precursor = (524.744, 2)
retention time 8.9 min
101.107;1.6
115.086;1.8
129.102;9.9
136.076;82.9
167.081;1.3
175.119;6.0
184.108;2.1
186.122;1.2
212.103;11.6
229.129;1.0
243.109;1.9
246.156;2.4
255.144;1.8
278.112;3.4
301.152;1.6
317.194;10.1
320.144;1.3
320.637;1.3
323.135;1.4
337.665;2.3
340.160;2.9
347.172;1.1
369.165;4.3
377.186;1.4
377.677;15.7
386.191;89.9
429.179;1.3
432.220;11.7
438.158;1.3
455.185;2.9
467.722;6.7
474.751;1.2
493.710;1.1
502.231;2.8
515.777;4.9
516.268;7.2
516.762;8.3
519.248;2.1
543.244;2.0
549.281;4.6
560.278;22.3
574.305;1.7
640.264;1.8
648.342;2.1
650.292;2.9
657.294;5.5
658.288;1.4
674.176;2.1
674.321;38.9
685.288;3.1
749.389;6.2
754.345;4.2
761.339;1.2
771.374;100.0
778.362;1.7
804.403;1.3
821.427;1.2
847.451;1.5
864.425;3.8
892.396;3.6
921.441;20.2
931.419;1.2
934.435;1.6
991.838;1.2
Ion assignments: y1+ at 175.119, y2+ at 246.156, y3+ at 317.194, y4+ at 432.220, y5+ at 560.278, y6+ at 674.321, y6++ at 337.665, y7+ at 771.374, y7++ at 386.191, y8+ at 934.435, y8++ at 467.722, b3+ at 278.112, y2-NH3+ at 229.129, y6-NH3+ at 657.294, y7-NH3+ at 754.345, y7-H2O++ at 377.186, y7-NH3++ at 377.677, internal PN-CO at 184.108, internal PN at 212.103, internal NQ at 243.109, internal PNQ at 340.160, internal PNQD at 455.185, imm. Y at 136.076
Call: GGYPNQDAAR
Estimated confidence: secure
Mods: none; Theoretical neutral mass: 1047.4734 Da; Intensity explained: 78%; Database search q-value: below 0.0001; Observed mass: 1047.473 Da
Apparently also in the isolation window: KGDTVYNPR (2+), giving b2+ at 186.122, b3+ at 301.152, y4+ at 549.281, y5+ at 648.342, y6+ at 749.389, y7+ at 864.425, y8+ at 921.441

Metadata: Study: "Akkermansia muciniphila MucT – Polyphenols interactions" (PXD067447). Derived from Akkermansia muciniphila ATCC BAA-835. Experimental condition: strain: MucT (ATCC BAA-835); material: cells; medium: basal medium; treatment: vehicle control; time: 21 h. Protease used: trypsin. Instrument used: Orbitrap Exploris 480. Fragmentation used: HCD.